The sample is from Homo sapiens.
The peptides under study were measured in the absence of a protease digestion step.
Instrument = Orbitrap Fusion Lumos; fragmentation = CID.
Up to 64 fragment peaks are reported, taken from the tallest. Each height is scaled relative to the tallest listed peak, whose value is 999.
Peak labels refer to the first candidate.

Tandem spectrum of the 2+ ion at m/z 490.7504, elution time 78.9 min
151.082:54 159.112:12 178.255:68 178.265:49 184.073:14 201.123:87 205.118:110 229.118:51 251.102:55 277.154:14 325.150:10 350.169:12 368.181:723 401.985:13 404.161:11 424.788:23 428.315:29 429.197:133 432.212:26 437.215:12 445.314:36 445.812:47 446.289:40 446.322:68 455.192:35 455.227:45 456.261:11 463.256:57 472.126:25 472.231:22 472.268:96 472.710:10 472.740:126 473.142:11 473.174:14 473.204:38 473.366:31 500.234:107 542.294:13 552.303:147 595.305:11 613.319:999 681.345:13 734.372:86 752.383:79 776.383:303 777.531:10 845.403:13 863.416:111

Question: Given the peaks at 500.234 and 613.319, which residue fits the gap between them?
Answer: The gap amounts to 113.085; the matching residue is leucine or isoleucine (L/I) at residue mass 113.084.

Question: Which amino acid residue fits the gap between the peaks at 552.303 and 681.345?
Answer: Subtraction gives 129.042, which matches the residue mass of glutamate (E) (129.043).

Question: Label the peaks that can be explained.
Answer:
201.123  a2
205.118  y2
229.118  b2
251.102  YS internal
277.154  LY internal
350.169  y3-18
368.181  y3
429.197  b4
463.256  y4-18
500.234  b5
552.303  y5
595.305  b6-18
613.319  b6
681.345  y6
734.372  y7-18
752.383  y7
776.383  b7
845.403  b8-18
863.416  b8

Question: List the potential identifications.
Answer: DIAEALYSV (99%)

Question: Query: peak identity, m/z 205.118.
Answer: m/z 205.118 is labelled y2, which refers to the last 2 residues (SV), charge 1+.

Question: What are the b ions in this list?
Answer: b2, b4, b5, b6, b7 and b8.

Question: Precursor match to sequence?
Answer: Taking 490.7504 as the calculated m/z, the error equals 0.0 ppm.